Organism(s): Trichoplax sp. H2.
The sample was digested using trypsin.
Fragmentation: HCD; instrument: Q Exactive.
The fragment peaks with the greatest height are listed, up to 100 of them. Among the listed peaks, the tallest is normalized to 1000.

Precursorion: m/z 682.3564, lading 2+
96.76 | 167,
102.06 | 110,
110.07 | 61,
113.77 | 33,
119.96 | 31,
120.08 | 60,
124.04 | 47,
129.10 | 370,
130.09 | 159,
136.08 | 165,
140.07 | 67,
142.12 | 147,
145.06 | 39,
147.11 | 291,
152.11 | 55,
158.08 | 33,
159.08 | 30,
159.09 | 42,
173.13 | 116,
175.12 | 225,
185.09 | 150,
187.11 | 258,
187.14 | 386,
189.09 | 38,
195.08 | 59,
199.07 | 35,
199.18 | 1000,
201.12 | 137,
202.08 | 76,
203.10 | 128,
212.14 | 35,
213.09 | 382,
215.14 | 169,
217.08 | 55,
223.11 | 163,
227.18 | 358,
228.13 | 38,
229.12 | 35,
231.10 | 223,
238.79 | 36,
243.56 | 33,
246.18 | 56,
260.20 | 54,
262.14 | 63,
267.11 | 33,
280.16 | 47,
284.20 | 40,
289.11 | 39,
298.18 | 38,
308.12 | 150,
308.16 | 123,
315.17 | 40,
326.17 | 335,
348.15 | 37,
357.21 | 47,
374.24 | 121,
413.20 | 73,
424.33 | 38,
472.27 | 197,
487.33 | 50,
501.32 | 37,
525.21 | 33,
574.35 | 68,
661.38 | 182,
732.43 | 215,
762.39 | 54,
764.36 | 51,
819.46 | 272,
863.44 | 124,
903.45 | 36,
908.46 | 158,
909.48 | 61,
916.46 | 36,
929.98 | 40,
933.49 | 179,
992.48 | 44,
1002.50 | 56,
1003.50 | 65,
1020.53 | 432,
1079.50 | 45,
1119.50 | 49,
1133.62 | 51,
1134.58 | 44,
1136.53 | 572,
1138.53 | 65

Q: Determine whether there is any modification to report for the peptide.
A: No modifications to list.

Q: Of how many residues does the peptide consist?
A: 13 residues in total.

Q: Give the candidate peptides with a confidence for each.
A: ETISNSASSLNLK
Chance of being right: 99%

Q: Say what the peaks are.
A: 102.06 [a1]; 129.10 [y1-H2O]; 130.09 [y1-NH3]; 147.11 [y1]; 203.10 [a2]; 213.09 [b2-H2O]; 231.10 [b2]; 260.20 [y2]; 289.11 [internal SNS]; 315.17 [internal ISN]; 326.17 [b3-H2O]; 357.21 [y3-NH3]; 374.24 [y3]; 413.20 [b4-H2O]; 487.33 [y4]; 574.35 [y5]; 661.38 [y6]; 732.43 [y7]; 819.46 [y8]; 916.46 [y9-NH3]; 933.49 [y9]; 1003.50 [y10-NH3]; 1020.53 [y10]; 1133.62 [y11]

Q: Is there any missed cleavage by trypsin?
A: Missed cleavages: none.

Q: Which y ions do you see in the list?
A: y1, y2, y3, y4, y5, y6, y7, y8, y9, y10 and y11.

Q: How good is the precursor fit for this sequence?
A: Calculated m/z: 682.3568; error: -0.6 ppm.

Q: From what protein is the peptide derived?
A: S-methyl-5'-thioadenosine phosphorylase (TRIADDRAFT_58826, B3S3S2, Trichoplax adhaerens), residues 143 to 155.